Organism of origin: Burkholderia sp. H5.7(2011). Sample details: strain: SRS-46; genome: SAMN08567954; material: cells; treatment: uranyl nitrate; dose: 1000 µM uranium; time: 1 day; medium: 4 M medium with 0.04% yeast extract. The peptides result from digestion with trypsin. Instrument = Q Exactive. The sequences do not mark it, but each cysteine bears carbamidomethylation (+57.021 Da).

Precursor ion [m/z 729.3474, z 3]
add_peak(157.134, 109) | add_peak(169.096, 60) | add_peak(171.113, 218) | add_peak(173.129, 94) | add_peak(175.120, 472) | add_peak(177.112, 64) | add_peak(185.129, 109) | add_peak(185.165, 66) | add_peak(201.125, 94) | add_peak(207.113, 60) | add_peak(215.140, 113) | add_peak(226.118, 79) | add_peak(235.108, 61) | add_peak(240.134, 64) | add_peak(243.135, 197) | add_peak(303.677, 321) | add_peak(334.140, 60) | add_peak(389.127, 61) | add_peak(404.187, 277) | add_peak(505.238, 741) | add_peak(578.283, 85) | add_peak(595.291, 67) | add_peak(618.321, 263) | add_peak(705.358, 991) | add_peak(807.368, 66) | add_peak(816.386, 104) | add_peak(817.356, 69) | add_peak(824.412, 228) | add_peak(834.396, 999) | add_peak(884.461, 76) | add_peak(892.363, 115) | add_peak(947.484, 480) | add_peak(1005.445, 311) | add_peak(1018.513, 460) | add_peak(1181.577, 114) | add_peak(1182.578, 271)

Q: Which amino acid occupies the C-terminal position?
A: R = arginine.

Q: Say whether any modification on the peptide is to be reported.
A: Negative.

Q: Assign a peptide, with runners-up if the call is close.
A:
#1 VASADDFDALYALESLTNDR (0.99)

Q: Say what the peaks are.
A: y7 at 834.396, y6 at 705.358, y4 at 505.238, y8 at 947.484, y1 at 175.120, y9 at 1018.513, b10 at 1005.445, y3 at 404.187, y5 at 618.321, b2 at 171.113, internal-LE at 243.135, b9 at 892.363, y10 at 1181.577, internal-LT at 215.140, internal-AL at 185.129, internal-AL-28 at 157.134, y7-18 at 816.386, internal-SL-28 at 173.129, internal-SL at 201.125, y7-17 at 817.356, b3-18 at 240.134, internal-YA at 235.108, internal-YA-28 at 207.113, internal-FDA at 334.140

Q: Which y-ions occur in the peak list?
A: y1, y3, y4, y5, y6, y7, y8, y9 and y10.